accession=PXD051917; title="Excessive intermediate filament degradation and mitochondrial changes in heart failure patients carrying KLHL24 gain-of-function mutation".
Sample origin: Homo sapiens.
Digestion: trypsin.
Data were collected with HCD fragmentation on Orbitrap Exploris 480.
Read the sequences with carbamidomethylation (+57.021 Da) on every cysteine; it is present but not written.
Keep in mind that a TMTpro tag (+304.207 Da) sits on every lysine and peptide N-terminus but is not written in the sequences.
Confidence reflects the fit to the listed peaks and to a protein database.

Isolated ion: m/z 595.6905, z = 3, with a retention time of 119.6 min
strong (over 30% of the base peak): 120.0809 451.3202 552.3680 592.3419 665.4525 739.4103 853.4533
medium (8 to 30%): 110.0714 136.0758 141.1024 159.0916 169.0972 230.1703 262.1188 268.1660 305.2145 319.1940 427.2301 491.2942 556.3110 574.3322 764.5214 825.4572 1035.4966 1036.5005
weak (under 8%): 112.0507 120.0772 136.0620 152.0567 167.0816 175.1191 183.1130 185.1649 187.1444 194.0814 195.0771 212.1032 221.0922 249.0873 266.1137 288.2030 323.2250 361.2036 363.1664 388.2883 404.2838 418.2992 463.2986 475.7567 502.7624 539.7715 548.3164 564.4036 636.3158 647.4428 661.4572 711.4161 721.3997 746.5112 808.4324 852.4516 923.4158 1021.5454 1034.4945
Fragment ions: 451.3202 (y1), 552.3680 (y2), 665.4525 (y3), 764.5214 (y4), 491.2942 (b1), 592.3419 (b2), 739.4103 (b3), 853.4533 (b4), 1021.5454 (b6), 647.4428 (y3-18), 746.5112 (y4-18), 574.3322 (b2-18), 721.3997 (b3-18), 463.2986 (a1), 711.4161 (a3), 825.4572 (a4), 141.1024 (internal PA-28), 169.0972 (internal PA), 212.1032 (internal NP), 262.1188 (internal FN), 268.1660 (internal PAV), 363.1664 (internal TFN), 120.0809 (Imm-F), 159.0916 (Imm-W), 305.2145 (intact tag)
Potential peptides:
- WTFNPAVLTK (confidence 99%)
PTMs: only the fixed ones | Molecular formula: C73[13C]14H135N15[15N]4O20 | Error: +0.8 ppm | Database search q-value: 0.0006 | Species: Homo sapiens | Precursor neutral mass: 1784.050 Da | Order not shown by the fragments: P5-A6